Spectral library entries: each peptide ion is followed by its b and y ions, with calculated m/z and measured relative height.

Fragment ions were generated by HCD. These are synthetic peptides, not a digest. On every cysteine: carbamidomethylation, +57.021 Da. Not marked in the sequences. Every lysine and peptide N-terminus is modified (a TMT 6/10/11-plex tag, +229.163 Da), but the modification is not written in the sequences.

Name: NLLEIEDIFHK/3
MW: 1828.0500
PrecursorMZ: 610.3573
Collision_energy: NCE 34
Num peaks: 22
257.1710 100 y2++
330.7052 50 y3++
344.2131 6 b1
376.2757 67 y1
387.2472 19 y4++
444.7607 12 y5++
457.2972 12 b2
509.2820 3 y6++
513.3347 62 y2
565.8240 3 y7++
570.3813 14 b3
660.4031 29 y3
699.4238 34 b4
727.3981 2 b10++
773.4871 3 y4
812.5079 10 b5
888.5141 4 y5
941.5505 5 b6
1017.5566 2 y6
1056.5775 33 b7
1169.6615 7 b8
1316.7300 2 b9

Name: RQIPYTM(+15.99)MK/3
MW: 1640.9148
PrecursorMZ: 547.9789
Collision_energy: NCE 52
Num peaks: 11
193.6393 65 b1++
257.6686 71 b2++
314.2106 24 b3++
362.7370 39 b4++
376.2757 87 y1
386.2713 100 b1
444.2687 13 b5++
494.7925 6 b6++
514.3299 31 b2
627.4139 18 b3
887.5300 5 b5

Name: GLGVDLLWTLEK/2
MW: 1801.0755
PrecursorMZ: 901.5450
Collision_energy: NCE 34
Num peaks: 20
287.1917 14 b1
376.2757 47 y1
400.2757 21 b2
457.2972 18 b3
505.3183 24 y2
556.3656 20 b4
618.4024 23 y3
671.3926 100 b5
719.4501 35 y4
784.4766 32 b6
897.5607 55 b7
905.5294 52 y5
1018.6135 20 y6
1083.6400 19 b8
1131.6975 38 y7
1184.6876 13 b9
1246.7245 15 y8
1297.7717 6 b10
1402.8143 15 y10
1426.8143 13 b11

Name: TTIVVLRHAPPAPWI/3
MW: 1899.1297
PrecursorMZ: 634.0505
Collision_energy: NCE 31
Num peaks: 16
132.1019 2 y1
318.1812 5 y2
415.2340 26 y3
486.2711 2 y4
506.8394 3 b7++
545.3496 1 b3
575.3689 5 b8++
610.8875 31 b9++
644.4180 1 b4
659.4139 6 b10++
680.3766 9 y6
707.9402 4 b11++
734.9430 2 y13++
743.4588 100 b12++
785.4669 1 y14++
885.0248 4 b14++